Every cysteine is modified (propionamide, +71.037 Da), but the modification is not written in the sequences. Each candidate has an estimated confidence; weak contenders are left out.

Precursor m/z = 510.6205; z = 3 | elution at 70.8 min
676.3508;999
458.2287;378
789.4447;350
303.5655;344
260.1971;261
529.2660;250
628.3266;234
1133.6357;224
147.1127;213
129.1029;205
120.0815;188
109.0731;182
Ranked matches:
- NTELAVLLGETEIK (secure, 99%)
PTMs: none; Elemental formula: C67H116N16O24; Calculated monoisotopic mass: 1528.8348 Da; Explained intensity: 75%; Backbone bonds with an ion: 7 of 13; Protein's organism: Bos taurus; Precursor neutral mass: 1528.840 Da; Order taken from the database: N1-L4, G9-E12
Peak assignments:
676.3508 → y6
458.2287 → b4
789.4447 → y7
260.1971 → y2
529.2660 → b5
628.3266 → b6
147.1127 → y1
129.1029 → y1-H2O

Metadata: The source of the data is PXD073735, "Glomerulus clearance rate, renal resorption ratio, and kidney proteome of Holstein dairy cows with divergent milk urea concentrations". The specimen is from Bos taurus. Sample details: strain: German Holstein; material: kidney cortex and medulla; medium: total mixed ration, 15% crude protein. The peptides come from proteins digested with trypsin. Run on Q Exactive HF.